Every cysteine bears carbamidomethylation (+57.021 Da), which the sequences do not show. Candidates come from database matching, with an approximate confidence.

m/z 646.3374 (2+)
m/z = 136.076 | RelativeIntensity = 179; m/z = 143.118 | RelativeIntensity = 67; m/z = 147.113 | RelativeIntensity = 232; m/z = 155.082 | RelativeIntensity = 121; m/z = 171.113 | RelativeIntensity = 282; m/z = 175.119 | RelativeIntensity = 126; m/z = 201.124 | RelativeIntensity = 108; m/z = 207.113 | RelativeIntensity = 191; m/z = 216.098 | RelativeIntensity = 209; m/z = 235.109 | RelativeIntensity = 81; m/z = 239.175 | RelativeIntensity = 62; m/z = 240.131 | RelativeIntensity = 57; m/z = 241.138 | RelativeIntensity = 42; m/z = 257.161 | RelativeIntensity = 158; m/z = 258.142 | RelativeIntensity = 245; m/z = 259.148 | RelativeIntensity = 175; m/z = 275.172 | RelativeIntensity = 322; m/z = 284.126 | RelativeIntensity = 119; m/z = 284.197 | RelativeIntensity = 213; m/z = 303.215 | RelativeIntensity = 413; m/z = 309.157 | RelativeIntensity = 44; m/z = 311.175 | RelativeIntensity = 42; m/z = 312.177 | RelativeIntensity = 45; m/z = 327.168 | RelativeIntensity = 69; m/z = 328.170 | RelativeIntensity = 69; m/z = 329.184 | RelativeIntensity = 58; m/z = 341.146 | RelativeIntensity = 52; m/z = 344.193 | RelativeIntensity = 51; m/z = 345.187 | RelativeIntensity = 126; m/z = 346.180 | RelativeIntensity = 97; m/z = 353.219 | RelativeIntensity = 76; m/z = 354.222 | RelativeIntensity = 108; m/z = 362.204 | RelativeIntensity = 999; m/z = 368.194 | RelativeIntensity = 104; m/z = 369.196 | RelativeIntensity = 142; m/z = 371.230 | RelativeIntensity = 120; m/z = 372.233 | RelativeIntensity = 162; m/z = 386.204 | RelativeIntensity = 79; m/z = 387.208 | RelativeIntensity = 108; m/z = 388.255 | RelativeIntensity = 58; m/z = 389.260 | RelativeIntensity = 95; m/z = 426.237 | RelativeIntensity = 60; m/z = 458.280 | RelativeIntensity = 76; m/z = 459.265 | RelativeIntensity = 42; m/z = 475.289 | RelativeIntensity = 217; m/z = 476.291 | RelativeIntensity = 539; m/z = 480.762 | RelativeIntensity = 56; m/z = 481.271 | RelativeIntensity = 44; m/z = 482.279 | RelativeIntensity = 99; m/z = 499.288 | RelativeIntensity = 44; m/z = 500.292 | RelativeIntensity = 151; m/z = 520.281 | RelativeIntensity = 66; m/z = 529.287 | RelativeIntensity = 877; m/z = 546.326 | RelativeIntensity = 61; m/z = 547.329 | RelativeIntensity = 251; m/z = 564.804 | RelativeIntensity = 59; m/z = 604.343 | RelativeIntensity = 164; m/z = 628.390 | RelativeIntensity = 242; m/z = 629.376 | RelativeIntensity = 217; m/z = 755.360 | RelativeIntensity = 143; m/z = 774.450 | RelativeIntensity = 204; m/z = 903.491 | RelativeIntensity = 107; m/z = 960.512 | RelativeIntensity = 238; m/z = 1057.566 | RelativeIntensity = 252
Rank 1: YAPGEGLSVDKR
Posterior probability: 0.99
Calculated monoisotopic mass: 1290.6568 Da; Mass error: +2.7 ppm; Share of listed intensity explained: 31%; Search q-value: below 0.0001; Organism: Bombyx mori; Observed mass: 1290.660 Da
Matched peaks: 136.076: immonium Y; 175.119: y1; 207.113: a2; 235.109: b2; 284.126: int(PGE); 303.215: y2; 341.146: int(PGEG); 480.762: y9++; 520.281: y10-H2O++; 529.287: y10++; 564.804: y11++; 604.343: y5; 774.450: y7; 903.491: y8; 960.512: y9; 1057.566: y10

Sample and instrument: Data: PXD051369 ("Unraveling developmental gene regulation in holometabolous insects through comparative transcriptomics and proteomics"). Sample species: Bombyx mori. Conditions of this sample: material: whole animal; time: pupa, day 3 post-pupation; stage: pupa. The digestion used trypsin. Instrument: Orbitrap Exploris 480 (fragmentation by HCD).